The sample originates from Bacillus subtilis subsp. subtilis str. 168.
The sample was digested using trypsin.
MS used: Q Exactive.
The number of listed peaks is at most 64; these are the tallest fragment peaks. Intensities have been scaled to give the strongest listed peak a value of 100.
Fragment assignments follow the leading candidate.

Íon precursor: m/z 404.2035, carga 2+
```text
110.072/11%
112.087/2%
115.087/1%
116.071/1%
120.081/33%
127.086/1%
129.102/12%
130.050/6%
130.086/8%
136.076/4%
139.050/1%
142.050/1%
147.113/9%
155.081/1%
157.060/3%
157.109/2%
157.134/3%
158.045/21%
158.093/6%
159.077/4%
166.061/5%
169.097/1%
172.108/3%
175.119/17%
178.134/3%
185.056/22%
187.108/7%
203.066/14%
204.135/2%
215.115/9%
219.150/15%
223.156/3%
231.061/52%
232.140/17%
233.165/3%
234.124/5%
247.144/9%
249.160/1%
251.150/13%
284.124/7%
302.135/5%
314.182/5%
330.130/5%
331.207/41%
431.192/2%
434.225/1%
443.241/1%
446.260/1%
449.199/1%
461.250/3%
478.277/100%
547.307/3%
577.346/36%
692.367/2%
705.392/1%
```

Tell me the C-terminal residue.
Arginine, i.e. R.

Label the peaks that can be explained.
112.09 = Imm-R-NH3, 120.08 = Imm-F, 157.11 = y1-H2O, 158.09 = y1-NH3, 175.12 = y1, 203.07 = a2, 215.12 = y2-NH3, 219.15 = internal VF-CO, 231.06 = b2, 232.14 = y2, 247.14 = internal VF, 302.14 = a3, 314.18 = y3-NH3, 330.13 = b3, 331.21 = y3, 461.25 = y4-NH3, 478.28 = y4, 577.35 = y5, 692.37 = y6

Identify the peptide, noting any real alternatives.
N[Deamidated]DVFVGR, probability 99%

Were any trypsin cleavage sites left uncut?
No.

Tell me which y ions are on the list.
y1, y2, y3, y4, y5 and y6.